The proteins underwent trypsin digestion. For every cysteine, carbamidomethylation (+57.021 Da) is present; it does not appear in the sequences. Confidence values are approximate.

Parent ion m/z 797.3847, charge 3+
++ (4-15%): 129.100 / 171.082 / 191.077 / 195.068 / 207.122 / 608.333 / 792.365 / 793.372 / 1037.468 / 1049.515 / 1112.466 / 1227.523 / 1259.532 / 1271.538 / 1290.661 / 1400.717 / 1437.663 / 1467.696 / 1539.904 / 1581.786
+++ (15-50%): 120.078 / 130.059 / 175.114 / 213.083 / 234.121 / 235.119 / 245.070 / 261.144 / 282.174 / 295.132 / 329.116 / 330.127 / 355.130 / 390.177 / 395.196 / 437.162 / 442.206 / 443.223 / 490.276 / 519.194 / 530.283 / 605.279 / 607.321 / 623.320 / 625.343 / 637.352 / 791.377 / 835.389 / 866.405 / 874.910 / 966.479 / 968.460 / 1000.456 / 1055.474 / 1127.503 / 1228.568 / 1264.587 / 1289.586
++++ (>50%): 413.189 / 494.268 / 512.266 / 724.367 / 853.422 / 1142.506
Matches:
* QTVTLLPGGSFFSSDESFAMIR (fairly high, 90%)
Mods: none; Molecular formula: C107H164N26O34S; Precursor mass error: -12.6 ppm; Bonds covered: 8 of 21; Neutral mass: 2389.132 Da
Fragment annotation:
mz,ion
213.083,b2-NH3
437.162,internal FSSD
490.276,y4
637.352,y5
724.367,y6
791.377,parent-H2O(3+)
853.422,y7
968.460,y8
1037.468,y9-H2O
1055.474,y9
1142.506,y10
1289.586,y11